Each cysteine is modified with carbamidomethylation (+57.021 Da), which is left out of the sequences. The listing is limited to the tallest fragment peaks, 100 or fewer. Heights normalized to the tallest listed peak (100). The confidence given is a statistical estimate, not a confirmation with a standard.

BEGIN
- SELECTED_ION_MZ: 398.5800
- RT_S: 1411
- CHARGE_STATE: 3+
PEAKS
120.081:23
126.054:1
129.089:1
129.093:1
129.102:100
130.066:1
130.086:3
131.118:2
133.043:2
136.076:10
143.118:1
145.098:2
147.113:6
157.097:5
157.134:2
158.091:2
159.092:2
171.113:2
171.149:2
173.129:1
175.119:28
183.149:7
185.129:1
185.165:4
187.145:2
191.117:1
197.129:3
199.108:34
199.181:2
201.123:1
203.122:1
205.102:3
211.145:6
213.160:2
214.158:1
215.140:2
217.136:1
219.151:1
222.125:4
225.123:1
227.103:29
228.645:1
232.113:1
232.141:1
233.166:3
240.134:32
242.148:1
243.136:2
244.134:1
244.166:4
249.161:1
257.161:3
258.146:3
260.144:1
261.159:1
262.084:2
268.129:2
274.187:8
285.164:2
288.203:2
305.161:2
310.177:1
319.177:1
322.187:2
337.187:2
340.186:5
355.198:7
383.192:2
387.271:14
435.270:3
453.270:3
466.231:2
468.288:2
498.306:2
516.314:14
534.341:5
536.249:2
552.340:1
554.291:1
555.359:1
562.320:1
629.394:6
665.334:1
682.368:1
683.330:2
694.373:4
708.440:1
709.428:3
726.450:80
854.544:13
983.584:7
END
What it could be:
  IPEKPLEIVR - 0.99
Elemental formula: C55H96N14O15; Calculated mass: 1192.7180 Da; Error: +0.2 ppm; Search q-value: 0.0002; Observed mass: 1192.718 Da
Assigned peaks:
175.119 → y1
274.187 → y2
387.271 → y3
516.314 → y4
629.394 → y5
726.450 → y6
854.544 → y7
983.584 → y8
211.145 → b2
340.186 → b3
158.091 → y1-NH3
257.161 → y2-NH3
498.306 → y4-H2O
708.440 → y6-H2O
709.428 → y6-NH3
183.149 → a2
337.187 → internal-PEK-H2O
355.198 → internal-PEK
453.270 → internal-PLEI
552.340 → internal-PLEIV
694.373 → internal-PEKPLE

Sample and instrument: The protease here was trypsin. The instrument in this experiment was Q Exactive HF; ions were fragmented by HCD.